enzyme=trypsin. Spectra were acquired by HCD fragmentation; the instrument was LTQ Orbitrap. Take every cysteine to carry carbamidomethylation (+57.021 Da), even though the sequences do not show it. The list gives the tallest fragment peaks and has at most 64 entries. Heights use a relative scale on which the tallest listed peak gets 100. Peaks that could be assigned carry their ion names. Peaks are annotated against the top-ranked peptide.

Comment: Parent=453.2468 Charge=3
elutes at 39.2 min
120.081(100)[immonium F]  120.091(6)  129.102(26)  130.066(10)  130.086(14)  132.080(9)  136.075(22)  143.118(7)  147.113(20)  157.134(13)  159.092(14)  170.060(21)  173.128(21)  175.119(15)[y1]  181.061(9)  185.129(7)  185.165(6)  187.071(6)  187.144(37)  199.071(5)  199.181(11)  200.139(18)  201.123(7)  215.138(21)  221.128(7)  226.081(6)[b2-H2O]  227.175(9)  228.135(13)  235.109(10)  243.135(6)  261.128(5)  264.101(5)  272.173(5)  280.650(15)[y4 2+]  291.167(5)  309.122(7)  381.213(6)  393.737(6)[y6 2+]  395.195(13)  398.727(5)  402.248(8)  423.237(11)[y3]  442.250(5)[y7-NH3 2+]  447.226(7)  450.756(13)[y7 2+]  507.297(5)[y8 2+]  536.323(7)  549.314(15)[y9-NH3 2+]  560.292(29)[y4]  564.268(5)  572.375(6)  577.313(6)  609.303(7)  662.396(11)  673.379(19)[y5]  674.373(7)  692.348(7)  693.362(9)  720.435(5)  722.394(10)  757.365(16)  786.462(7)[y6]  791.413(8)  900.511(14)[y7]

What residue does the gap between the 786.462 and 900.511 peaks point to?
The peaks are 114.049 apart, matching asparagine (N) with residue mass 114.043.

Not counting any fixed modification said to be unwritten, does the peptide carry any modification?
Negative.

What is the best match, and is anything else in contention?
ENTINLIHTFR
Reliability: 99%
Alternatives: -

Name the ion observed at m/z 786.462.
mz=786.462; ion=y6; description=the last 6 residues (LIHTFR), charge 1+